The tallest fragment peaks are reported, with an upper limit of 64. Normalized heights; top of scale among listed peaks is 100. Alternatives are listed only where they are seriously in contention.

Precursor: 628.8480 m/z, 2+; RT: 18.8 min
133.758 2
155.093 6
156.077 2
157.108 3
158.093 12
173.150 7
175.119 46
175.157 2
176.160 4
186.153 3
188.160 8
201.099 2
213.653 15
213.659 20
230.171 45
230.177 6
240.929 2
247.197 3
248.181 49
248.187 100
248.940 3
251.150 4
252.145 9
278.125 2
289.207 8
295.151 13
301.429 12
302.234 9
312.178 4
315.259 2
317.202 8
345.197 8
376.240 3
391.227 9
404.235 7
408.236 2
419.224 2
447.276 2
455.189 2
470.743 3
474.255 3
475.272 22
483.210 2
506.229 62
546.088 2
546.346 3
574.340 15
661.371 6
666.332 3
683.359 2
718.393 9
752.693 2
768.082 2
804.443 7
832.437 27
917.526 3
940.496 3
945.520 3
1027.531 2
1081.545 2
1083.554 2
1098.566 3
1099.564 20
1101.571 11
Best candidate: (tmt)-SSAVSGNLHR
Conf.: almost certain
PTMs: a TMT 6/10/11-plex tag on the N-terminus; Molecular formula: C49[13C]4H90N17[15N]O17; Calculated mass: 1255.6836 Da; Mass error: -1.7 ppm; Bonds covered: 9 of 9; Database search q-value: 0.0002; Species: Mus musculus; Precursor neutral mass: 1255.681 Da
Peak annotations: 157.108: y(1)-H2O | 158.093: y(1)-NH3 | 175.119: y(1) | 230.171: tag ion | 289.207: a(1) | 295.151: y(2)-NH3 | 312.178: y(2) | 317.202: b(1) | 376.240: a(2) | 404.235: b(2) | 408.236: y(3)-NH3 | 447.276: a(3) | 475.272: b(3) | 546.346: a(4) | 574.340: b(4) | 661.371: b(5) | 666.332: y(6)-NH3 | 683.359: y(6) | 718.393: b(6) | 804.443: a(7) | 832.437: b(7) | 917.526: a(8) | 940.496: y(9) | 945.520: b(8)

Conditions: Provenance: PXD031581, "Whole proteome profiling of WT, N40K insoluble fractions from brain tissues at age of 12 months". Biological source: Mus musculus. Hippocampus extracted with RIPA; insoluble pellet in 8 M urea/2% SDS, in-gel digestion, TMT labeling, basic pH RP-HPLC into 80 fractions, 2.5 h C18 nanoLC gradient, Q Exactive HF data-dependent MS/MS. Recorded for this sample: run type: fraction series; material: hippocampus; time: 12 months of age; extract: RIPA-insoluble fraction (8 M urea, 2% SDS); tmt mix: wild type and N40K transgenic; fraction: 35. Enzymatic digestion was performed using trypsin. MS/MS on Q Exactive HF, fragmentation by HCD.